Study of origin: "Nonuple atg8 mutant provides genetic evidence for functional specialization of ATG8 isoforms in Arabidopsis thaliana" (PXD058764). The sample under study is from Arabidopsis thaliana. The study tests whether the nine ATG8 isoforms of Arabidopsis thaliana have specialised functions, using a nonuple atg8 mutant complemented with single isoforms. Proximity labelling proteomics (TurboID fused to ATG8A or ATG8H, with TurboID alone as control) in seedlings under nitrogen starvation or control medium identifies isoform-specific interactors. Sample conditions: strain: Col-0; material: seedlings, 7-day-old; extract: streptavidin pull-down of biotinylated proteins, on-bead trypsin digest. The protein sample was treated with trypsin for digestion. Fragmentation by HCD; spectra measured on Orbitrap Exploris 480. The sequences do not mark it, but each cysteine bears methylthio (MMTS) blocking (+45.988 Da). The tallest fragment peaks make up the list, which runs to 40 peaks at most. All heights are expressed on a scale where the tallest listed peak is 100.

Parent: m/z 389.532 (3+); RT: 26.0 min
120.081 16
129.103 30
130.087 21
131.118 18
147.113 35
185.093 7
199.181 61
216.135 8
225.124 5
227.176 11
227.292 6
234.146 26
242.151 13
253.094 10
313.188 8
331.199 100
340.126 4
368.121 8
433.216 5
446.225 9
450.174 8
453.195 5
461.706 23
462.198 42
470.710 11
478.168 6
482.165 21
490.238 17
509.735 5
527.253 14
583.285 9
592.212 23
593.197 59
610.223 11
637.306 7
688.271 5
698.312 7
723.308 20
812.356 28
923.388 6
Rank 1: LLQNDHDPSK 99%
Modifications: none
Backbone bonds with an ion: 9 of 9
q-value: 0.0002
Measured neutral mass: 1165.574 Da
Peptide ends: one end was not made by the enzyme
Fragment assignments:
y3 331.199
a2 199.181
y8-NH3^2 462.198
y1 147.113
y1-H2O 129.103
y7 812.356
y2 234.146
y8-H2O^2 461.706
y1-NH3 130.087
internal NDHD 482.165
y9^2 527.253
internal LQ 242.151
b2 227.176
y8^2 470.710
internal DH 253.094
y5 583.285
y4 446.225
y2-H2O 216.135
y3-H2O 313.188
internal DHD 368.121
internal PS 185.093
y6 698.312
y8-NH3 923.388